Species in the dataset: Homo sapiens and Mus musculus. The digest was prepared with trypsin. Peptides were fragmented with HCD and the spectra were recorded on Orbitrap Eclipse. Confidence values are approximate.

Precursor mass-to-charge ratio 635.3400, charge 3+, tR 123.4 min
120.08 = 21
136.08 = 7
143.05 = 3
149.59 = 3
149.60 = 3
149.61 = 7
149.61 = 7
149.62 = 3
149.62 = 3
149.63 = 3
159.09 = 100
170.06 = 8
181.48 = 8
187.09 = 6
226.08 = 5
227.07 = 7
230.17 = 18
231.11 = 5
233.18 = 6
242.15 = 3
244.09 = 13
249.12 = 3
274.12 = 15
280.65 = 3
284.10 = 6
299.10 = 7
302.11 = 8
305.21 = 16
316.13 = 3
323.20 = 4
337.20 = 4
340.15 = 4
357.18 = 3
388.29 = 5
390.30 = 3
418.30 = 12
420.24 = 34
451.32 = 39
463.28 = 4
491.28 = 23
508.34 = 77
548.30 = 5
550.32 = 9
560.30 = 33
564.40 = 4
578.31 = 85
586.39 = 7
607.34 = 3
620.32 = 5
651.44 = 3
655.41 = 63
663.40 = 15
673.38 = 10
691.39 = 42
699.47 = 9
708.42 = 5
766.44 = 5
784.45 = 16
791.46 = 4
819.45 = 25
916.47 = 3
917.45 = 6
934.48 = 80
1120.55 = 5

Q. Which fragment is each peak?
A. {"y1 +K(tmtpro)": 451.32, "y2 +G": 508.34, "y3 +F": 655.41, "y4 +E": 784.45, "b1 +(tmtpro)-D": 420.24, "b2 +A": 491.28, "b3 +S": 578.31, "b4 +L": 691.39, "b5 +Q": 819.45, "b6 +D": 934.48, "y4-H2O": 766.44, "b3-H2O": 560.30, "b4-H2O": 673.38, "b6-H2O": 916.47, "b6-NH3": 917.45, "a2": 463.28, "a3": 550.32, "a4": 663.40, "a5": 791.46, "internal-LQ": 242.15, "internal-QD": 244.09, "internal-DW-CO": 274.12, "internal-DW": 302.11, "internal-WE": 316.13, "internal-LQD": 357.18, "imm(F)": 120.08, "imm(W)": 159.09, "tag ion": 305.21}

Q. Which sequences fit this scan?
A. (tmtpro)-DASLQDWEFGK(tmtpro)
Probability: 99%

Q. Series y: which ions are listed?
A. y1, y2, y3 and y4.

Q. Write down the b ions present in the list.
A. b1, b2, b3, b4, b5 and b6.

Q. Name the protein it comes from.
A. 182 kDa tankyrase-1-binding protein (Tnks1bp1, P58871, Mus musculus), residues 874 to 884.